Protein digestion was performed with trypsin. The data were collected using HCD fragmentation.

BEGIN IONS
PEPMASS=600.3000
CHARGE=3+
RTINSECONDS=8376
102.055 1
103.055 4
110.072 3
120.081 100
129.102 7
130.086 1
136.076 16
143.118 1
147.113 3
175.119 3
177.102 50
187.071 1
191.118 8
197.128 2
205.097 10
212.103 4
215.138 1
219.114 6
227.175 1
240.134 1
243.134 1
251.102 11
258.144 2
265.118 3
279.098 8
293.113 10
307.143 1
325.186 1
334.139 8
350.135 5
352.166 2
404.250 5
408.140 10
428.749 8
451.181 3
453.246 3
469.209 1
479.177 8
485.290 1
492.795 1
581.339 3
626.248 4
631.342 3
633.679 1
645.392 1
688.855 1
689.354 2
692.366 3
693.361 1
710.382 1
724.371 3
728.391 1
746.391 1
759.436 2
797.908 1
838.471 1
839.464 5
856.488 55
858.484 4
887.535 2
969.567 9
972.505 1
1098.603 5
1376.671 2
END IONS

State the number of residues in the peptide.
A total of 15 residues.

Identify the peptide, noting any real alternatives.
GFFADYEIPNLQKEK
Chance of being right: 90%

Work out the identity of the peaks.
* 102.055 = imm. E
* 120.081 = imm. F
* 129.102 = y1-H2O
* 130.086 = y1-NH3
* 136.076 = imm. Y
* 147.113 = y1
* 177.102 = a2
* 187.071 = internal AD
* 191.118 = internal FA-CO
* 205.097 = b2
* 212.103 = internal PN
* 215.138 = internal EI-CO
* 219.114 = internal FA
* 243.134 = internal EI
* 251.102 = internal DY-CO
* 258.144 = y2-H2O
* 265.118 = internal YE-CO
* 279.098 = internal DY
* 293.113 = internal YE
* 325.186 = internal IPN
* 334.139 = internal FAD
* 350.135 = internal ADY
* 352.166 = b3
* 404.250 = y3
* 408.140 = internal DYE
* 428.749 = y7^2+
* 453.246 = internal PNLQ
* 479.177 = internal ADYE
* 485.290 = y8^2+
* 581.339 = internal PNLQK
* 631.342 = y10^2+
* 645.392 = y5
* 688.855 = y11^2+
* 689.354 = y11^2+ M+1
* 710.382 = internal PNLQKE
* 724.371 = y12^2+
* 759.436 = y6
* 797.908 = y13^2+
* 838.471 = y7-H2O
* 839.464 = y7-NH3
* 856.488 = y7
* 969.567 = y8

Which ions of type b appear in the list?
b2 and b3.

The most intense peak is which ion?
mz=120.081; ion=imm. F; description=the immonium ion of phenylalanine

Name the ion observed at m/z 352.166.
m/z 352.166 is labelled b3, which refers to the first 3 residues (GFF), charge 1+.